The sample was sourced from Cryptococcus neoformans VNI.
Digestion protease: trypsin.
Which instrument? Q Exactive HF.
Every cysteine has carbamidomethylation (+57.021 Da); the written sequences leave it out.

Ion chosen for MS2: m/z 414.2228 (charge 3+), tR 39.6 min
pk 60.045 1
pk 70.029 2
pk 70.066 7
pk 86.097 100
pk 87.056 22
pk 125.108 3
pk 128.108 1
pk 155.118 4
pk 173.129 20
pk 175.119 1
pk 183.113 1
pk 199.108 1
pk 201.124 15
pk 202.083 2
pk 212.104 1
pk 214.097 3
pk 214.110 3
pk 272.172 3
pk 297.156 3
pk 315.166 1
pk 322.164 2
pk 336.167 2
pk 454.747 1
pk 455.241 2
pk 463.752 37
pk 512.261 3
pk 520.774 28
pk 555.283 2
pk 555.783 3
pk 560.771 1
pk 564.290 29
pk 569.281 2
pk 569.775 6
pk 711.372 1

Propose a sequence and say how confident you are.
LSNPTGGWRPR
Conf.: 99%

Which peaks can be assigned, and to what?
* 86.097 = L/I immonium
* 463.752 = y8++
* 564.290 = y10++
* 520.774 = y9++
* 87.056 = N immonium
* 173.129 = a2+
* 201.124 = b2+
* 70.066 = P immonium
* 555.783 = y10-H2O++ M+1
* 512.261 = y9-NH3++
* 272.172 = y2+
* 297.156 = b3-H2O+
* 555.283 = y10-H2O++
* 202.083 = int SN
* 455.241 = y8-NH3++
* 183.113 = b2-H2O+
* 212.104 = int NP
* 315.166 = b3+
* 175.119 = y1+
* 60.045 = S immonium
* 711.372 = y6-NH3+
* 199.108 = int PT
* 454.747 = y8-H2O++